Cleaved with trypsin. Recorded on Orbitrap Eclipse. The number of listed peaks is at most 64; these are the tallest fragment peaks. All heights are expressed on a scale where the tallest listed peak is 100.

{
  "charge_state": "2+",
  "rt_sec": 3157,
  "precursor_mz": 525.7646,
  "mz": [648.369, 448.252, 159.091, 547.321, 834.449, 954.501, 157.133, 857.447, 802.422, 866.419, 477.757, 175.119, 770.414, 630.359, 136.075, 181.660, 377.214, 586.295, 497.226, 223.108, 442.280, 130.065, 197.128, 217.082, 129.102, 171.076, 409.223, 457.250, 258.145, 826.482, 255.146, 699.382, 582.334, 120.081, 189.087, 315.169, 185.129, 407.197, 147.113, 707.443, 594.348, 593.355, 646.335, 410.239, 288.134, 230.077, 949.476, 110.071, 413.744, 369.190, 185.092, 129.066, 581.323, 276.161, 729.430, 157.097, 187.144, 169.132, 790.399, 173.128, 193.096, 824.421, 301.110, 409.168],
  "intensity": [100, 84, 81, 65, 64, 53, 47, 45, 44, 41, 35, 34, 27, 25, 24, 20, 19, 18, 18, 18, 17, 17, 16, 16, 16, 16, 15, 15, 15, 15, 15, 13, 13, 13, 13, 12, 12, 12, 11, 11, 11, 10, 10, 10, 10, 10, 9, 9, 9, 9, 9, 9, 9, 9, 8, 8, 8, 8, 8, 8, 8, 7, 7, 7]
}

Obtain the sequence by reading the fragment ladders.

Since the precursor at m/z 525.7646 has charge 2+, its neutral mass is 1049.515 Da.

y ions, from the C-terminus, starting at water plus a proton (19.018):
y1 175.119: +156.101 = R
y3 377.214: +202.095 = a mass that would fit A + M, or T + T
y4 448.252: +71.038 = A
y5 547.321: +99.069 = V
y6 648.369: +101.048 = T
y7 834.449: +186.080 = W
y8 949.476: +115.027 = D
Gap between the last y ion and the whole peptide (MH+): 101.05 = T

Reading, N- to C-terminus: TDWTVA[gap 202.095]R (unresolved stretches are given as masses).

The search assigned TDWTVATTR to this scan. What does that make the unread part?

TT accounts for the 202.095 gap (calc. 202.095).
The peptide's calculated mass is 1049.514 Da.

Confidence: very high, 99%
Matched peaks: 159.091 (immonium W); 175.119 (y1); 189.087 (a2); 217.082 (b2); 377.214 (y3); 448.252 (y4); 547.321 (y5); 630.359 (y6-H2O); 648.369 (y6); 834.449 (y7); 949.476 (y8)